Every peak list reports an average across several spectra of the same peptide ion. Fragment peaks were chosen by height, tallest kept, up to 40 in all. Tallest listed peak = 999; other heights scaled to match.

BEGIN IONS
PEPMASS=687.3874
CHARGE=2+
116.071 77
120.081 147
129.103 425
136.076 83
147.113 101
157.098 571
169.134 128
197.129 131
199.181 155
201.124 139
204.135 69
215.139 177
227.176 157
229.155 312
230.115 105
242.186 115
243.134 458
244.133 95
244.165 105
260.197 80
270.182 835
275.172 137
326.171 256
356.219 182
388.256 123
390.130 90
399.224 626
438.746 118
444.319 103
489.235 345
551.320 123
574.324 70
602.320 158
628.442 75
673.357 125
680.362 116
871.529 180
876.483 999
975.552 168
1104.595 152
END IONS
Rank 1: [+43.0058]-LIEVPVEYIAGK
Conf.: 0.99
Modified residues: carbamylation on the N-terminus | Elemental formula: C64H104N14O19 | From protein: DNA-directed RNA polymerase subunit beta (rpoB, P0A8V2) | Taxon: Escherichia coli | Stretches of unproven order: P5-V6
Fragment ions:
- y1, 147.113
- y2, 204.135
- y3, 275.172
- y4, 388.256
- y5, 551.320
- y6, 680.362
- y8, 876.483
- y8^2, 438.746
- y9, 975.552
- y10, 1104.595
- b1, 157.098
- b2, 270.182
- b3, 399.224
- a1, 129.103
- a2, 242.186
- int VP-28, 169.134
- int VP, 197.129
- int IE-28, 215.139
- int IE, 243.134
- int EVP, 326.171
- int PVEY, 489.235
- int PVEYI, 602.320
- int PVEYIA, 673.357
- imm. Y, 136.076
- int IE 13C, 244.133

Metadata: Sampled organism(s): Escherichia coli. Fragmentation by HCD.